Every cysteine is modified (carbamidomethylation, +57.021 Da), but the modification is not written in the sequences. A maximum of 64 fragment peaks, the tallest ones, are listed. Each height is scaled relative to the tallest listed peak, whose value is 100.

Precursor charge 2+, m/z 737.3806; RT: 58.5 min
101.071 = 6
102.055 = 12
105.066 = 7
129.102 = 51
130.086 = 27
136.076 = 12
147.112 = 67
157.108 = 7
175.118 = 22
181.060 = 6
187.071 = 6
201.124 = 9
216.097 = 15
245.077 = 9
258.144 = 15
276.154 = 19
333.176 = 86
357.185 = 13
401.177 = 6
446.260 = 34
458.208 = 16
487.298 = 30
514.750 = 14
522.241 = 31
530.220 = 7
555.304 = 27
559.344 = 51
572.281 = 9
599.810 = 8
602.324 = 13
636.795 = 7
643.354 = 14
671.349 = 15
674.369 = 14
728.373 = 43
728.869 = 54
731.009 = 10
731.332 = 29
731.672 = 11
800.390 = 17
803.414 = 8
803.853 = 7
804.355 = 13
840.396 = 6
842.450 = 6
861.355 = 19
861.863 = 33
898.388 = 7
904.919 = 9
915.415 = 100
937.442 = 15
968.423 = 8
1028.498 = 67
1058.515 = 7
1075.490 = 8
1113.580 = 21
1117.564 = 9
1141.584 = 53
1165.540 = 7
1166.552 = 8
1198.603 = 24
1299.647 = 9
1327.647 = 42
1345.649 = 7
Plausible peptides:
* RAESQVEDLLGEK (prob. 99%)
Chemical formula: C61H104N18O24; Theoretical neutral mass: 1472.7471 Da; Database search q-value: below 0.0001; Protein: C2 domain-containing protein (AXG93_879s1070, A0A176WS12); Residues: 1325-1337; Species: Marchantia polymorpha
Peak labels: 147.112 y_1, 276.154 y_2, 333.176 y_3, 446.260 y_4, 559.344 y_5, 674.369 y_6, 803.414 y_7, 1117.564 y_10, 357.185 b_3, 572.281 b_5, 671.349 b_6, 800.390 b_7, 915.415 b_8, 458.208 b_8^2+, 1028.498 b_9, 514.750 b_9^2+, 1141.584 b_10, 1198.603 b_11, 599.810 b_11^2+, 1327.647 b_12, 129.102 y_1-H2O, 130.086 y_1-NH3, 258.144 y_2-H2O, 1299.647 y_12-H2O, 898.388 b_8-NH3, 643.354 a_6, 728.373 parent-H2O^2+, 728.869 parent-NH3^2+, 187.071 GE internal, 216.097 SQ internal, 245.077 ED internal, 101.071 immonium Q, 102.055 immonium E
Likely co-fragmented peptide: REDEERLDEVGYDDVGGVR/3 at m/z 736.68, with 175.118 y_1, 401.177 b_3, 487.298 y_5, 530.220 b_4, 602.324 y_6, 1165.540 y_11

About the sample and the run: Organism: Marchantia polymorpha. The sample: run type: fraction series; material: thallus with rhizoids; pooled conditions: Tak-1, Tak-2, Mpfer-1, Mpmri-1; extract: strong cation exchange fractionation; fraction: SCX fraction 8. Proteins were cut into peptides with trypsin. Spectra were recorded on Q Exactive Plus using HCD fragmentation.